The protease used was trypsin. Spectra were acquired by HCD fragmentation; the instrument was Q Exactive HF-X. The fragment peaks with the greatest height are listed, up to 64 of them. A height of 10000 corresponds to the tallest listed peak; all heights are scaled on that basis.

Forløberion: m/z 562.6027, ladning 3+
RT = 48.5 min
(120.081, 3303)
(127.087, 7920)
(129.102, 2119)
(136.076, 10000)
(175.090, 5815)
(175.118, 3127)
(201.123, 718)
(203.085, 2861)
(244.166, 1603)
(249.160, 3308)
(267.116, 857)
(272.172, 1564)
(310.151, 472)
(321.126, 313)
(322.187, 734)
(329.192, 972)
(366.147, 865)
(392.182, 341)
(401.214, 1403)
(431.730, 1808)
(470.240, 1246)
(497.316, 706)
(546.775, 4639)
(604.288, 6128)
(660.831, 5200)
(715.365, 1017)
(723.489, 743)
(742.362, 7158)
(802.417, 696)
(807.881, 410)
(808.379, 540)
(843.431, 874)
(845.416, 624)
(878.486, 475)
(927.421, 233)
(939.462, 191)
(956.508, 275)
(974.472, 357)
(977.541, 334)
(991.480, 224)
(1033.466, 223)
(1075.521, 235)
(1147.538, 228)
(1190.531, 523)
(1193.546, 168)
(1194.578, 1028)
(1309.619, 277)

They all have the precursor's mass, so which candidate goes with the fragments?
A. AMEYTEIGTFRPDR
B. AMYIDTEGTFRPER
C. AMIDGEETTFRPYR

It is B, AMYIDTEGTFRPER. Matched ions (b and y): 4 for A, 10 for B and 4 for C.

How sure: 99%
Peak annotations: 136.076 -> imm(Y); 742.362 -> y12++; 604.288 -> y10++; 175.090 -> a2; 660.831 -> y11++; 546.775 -> y9++; 120.081 -> imm(F); 175.118 -> y1; 203.085 -> b2; 431.730 -> y7++; 401.214 -> y3; 366.147 -> b3; 808.379 -> y13++ M+1; 807.881 -> y13++; 974.472 -> y8-NH3; 392.182 -> int YID; 1075.521 -> y9-NH3